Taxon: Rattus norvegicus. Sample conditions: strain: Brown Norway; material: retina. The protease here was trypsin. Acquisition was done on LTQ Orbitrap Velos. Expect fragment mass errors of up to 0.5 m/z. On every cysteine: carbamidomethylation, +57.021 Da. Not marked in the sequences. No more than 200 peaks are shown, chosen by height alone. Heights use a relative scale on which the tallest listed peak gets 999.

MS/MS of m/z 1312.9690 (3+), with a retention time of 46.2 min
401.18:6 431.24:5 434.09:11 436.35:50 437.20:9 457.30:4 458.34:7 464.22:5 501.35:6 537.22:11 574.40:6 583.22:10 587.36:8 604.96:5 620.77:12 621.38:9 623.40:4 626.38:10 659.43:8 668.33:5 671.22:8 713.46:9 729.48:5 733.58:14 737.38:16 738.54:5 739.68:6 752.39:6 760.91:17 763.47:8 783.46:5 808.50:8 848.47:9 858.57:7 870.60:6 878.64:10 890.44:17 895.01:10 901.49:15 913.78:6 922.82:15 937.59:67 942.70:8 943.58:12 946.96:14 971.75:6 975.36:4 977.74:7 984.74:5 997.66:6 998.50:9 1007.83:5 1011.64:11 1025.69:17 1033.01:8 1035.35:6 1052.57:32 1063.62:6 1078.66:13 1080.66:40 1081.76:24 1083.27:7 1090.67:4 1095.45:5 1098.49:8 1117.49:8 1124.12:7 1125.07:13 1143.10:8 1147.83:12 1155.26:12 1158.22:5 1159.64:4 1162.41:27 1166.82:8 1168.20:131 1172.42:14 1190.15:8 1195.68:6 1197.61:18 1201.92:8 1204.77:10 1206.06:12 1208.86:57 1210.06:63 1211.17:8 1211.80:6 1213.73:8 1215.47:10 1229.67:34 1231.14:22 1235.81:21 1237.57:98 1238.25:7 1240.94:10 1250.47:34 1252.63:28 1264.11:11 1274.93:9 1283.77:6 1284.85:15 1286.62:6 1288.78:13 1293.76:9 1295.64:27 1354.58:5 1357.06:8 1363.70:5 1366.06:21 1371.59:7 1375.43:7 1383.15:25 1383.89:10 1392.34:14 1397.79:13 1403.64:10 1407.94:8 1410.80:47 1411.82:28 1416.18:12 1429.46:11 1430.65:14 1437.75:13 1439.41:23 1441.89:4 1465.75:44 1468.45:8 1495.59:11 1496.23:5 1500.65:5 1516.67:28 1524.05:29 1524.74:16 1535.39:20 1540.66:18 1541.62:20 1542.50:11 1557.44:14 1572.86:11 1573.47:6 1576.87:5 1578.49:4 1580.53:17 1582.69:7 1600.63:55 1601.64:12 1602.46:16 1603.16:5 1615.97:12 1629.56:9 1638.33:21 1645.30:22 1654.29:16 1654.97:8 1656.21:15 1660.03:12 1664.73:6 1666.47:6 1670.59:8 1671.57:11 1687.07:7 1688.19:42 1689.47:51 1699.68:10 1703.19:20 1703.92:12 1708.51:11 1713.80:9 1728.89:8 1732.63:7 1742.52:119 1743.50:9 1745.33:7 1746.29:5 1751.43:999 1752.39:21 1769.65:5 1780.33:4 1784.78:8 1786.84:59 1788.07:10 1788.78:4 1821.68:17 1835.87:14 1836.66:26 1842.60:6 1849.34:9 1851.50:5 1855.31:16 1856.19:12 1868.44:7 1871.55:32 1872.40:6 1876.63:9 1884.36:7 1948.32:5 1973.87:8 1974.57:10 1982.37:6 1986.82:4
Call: VQHAPPEMGPQPCAEASWQFFMSDKPLHLSVSLSK, probability 99%
Elemental formula: C176H266N46O51S3
Matched intensity: 42%
Bonds covered: 6 of 34
Protein: S-arrestin (Sag, P15887)
Residues: 178-212
Observed mass: 3935.885 Da
Order taken from the database: V1-Q2, H3-A4, P5-Q11, P12-M22, S23-D24, P26-K35
What each peak is:
1080.66 → y_10+
1208.86 → y_11+
1410.80 → y_13+
1383.15 → y_24++
1751.43 → y_31++
1168.20 → y_31+++
1237.57 → y_33+++
436.35 → b_4+
1645.30 → y_29-H2O++
1742.52 → y_31-H2O++
1252.63 → b_12-NH3+
437.20 → b_4+ isotope
1081.76 → y_10+ isotope
1411.82 → y_13+ isotope